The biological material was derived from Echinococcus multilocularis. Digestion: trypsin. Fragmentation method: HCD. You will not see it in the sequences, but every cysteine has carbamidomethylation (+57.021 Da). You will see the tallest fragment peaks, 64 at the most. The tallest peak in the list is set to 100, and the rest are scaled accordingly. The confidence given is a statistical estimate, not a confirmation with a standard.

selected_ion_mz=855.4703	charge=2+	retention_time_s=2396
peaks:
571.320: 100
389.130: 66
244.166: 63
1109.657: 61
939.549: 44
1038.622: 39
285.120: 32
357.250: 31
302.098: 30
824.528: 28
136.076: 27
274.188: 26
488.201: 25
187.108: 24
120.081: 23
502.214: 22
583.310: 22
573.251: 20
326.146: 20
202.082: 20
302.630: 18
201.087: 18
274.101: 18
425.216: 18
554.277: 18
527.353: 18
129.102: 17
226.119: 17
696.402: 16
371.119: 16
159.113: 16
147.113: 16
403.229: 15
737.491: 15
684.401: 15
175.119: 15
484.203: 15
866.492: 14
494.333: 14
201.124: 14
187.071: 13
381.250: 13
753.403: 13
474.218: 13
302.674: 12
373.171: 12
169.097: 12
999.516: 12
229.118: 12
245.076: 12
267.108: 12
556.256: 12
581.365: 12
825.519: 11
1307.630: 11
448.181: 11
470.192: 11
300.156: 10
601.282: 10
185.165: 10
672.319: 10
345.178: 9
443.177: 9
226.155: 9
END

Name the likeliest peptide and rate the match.
#1 VSGEDIAVDSPIGLLPK (prob. 99%)

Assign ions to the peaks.
389.13 is int(SGED); 244.17 is y2; 1109.66 is y11; 939.55 is y9; 1038.62 is y10; 357.25 is y3; 302.10 is int(GED); 824.53 is y8; 488.20 is b5; 187.11 is b2; 274.10 is int(SGE); 527.35 is y5; 129.10 is y1-H2O; 226.12 is b3-H2O; 159.11 is a2; 147.11 is y1; 737.49 is y7; 494.33 is int(PIGLL); 381.25 is int(PIGL); 373.17 is b4; 169.10 is b2-H2O; 470.19 is b5-H2O; 300.16 is int(DIA); 601.28 is b6; 672.32 is b7; 345.18 is a4; 226.16 is y2-H2O